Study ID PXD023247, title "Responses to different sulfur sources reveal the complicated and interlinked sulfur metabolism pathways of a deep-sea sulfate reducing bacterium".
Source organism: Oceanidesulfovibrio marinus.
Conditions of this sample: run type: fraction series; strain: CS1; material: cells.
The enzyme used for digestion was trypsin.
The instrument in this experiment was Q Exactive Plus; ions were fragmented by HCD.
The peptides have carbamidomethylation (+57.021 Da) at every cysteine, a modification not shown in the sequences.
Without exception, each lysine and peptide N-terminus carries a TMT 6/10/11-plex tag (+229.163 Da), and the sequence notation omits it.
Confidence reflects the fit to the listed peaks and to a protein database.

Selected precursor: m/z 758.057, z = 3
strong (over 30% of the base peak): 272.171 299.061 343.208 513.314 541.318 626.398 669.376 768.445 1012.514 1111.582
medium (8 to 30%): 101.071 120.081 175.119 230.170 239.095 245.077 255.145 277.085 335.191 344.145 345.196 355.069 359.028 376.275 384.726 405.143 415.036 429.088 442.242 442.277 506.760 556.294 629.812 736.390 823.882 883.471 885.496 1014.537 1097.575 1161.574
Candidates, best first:
- DPVQVDEVM(+15.99)EQMLAVAPR, near certain, 99%
PTMs: oxidation on M9
Formula: C94[13C]4H163N24[15N]O32S2
Calculated mass: 2271.1442 Da
Bond coverage: 15 of 17
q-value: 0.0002
Protein's organism: Oceanidesulfovibrio marinus
Order not shown by the fragments: P2-V3, Q11-M12
Assignments: 101.071 is immonium Q | 175.119 is y1 | 230.170 is whole tag | 245.077 is internal DE | 255.145 is y2-NH3 | 272.171 is y2 | 277.085 is internal M(+15.99)E | 343.208 is y3 | 344.145 is internal VDE | 345.196 is b1 | 405.143 is internal M(+15.99)EQ | 442.277 is y4 | 513.314 is y5 | 541.318 is b3 | 626.398 is y6 | 669.376 is b4 | 768.445 is b5 | 883.471 is b6 | 885.496 is y8 | 1012.514 is b7 | 1014.537 is y9 | 1097.575 is y10-CH4SO | 1111.582 is b8 | 1161.574 is y10